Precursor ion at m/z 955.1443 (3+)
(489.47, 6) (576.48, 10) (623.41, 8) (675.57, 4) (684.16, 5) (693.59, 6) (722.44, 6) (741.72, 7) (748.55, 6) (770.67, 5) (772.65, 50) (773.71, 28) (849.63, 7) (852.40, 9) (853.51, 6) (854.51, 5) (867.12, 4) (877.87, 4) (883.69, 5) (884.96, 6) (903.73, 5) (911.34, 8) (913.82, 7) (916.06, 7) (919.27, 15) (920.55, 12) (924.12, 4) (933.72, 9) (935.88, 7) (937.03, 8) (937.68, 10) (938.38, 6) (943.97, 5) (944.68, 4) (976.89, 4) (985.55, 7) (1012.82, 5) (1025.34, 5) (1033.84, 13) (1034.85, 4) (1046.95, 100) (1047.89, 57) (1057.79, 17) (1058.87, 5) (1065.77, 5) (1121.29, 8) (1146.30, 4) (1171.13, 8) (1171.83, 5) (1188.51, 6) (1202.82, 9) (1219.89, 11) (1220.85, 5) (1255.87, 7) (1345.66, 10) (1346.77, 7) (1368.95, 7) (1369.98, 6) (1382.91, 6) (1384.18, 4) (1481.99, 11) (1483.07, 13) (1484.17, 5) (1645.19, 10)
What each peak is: 489.47 = y4, 576.48 = y5 +S, 675.57 = y6 +V, 772.65 = y7 +P, 1033.84 = y9 +NF, 1219.89 = y11 +GE, 1382.91 = y12 +Y, 748.55 = y13++ +L, 1121.29 = y19++, 623.41 = b6, 770.67 = b7 +F, 883.69 = b8 +L, 1012.82 = b9 +E, 1255.87 = b11 +NE, 1368.95 = b12 +L, 1481.99 = b13 +L, 741.72 = b13++, 1645.19 = b14 +Y, 1046.95 = b18++, 1188.51 = b21++ +PVS, 1345.66 = b24++ +SQV, 1202.82 = y11-NH3, 773.71 = y7 isotope, 1034.85 = y9 isotope, 1220.85 = y11 isotope, 1369.98 = b12 isotope, 1483.07 = b13 isotope
Peptide call: DPDPVVFLENELLYGENFPVSSQVR, secure, 99%
PTMs: none | Molecular formula: C130H195N31O42 | Calculated mass: 2862.4076 Da | Precursor error: +1.2 ppm | Share of listed intensity explained: 55% | Bonds covered: 14 of 24 | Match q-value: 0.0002 | Precursor neutral mass: 2862.411 Da

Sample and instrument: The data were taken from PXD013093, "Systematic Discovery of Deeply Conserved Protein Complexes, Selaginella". The sample under study is from Selaginella moellendorffii. Conditions of this sample: run type: fraction series; material: green tissue; extract: native protein extract, size exclusion chromatography; fraction: SEC fraction 04. The peptides come from proteins digested with trypsin. Instrument used: Orbitrap Fusion Lumos. Low-resolution MS/MS; allow 0.5 m/z on fragment masses.